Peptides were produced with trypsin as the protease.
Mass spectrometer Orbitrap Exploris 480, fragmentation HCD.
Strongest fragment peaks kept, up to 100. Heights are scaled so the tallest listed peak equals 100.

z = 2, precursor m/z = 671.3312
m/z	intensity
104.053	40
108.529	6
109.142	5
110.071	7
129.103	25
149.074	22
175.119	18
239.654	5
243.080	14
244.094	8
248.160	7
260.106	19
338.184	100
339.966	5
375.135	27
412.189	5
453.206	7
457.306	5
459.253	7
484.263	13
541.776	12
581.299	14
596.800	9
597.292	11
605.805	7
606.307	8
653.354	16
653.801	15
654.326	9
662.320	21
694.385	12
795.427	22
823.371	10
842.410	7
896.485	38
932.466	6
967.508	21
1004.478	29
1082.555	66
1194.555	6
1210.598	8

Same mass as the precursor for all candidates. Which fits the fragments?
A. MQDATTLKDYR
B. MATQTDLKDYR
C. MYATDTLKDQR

Answer A: MQDATTLKDYR.

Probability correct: 99%
Peak identities:
- 104.053: immonium M
- 175.119: y1
- 243.080: b2-NH3
- 244.094: internal QD
- 260.106: b2
- 338.184: y2
- 375.135: b3
- 453.206: y3
- 484.263: y8^2+
- 541.776: y9^2+
- 581.299: y4
- 596.800: y10-H2O^2+
- 597.292: y10-NH3^2+
- 605.805: y10^2+
- 606.307: y10^2+ isotope
- 662.320: parent-H2O^2+
- 694.385: y5
- 795.427: y6
- 896.485: y7
- 967.508: y8
- 1004.478: b9
- 1082.555: y9
- 1210.598: y10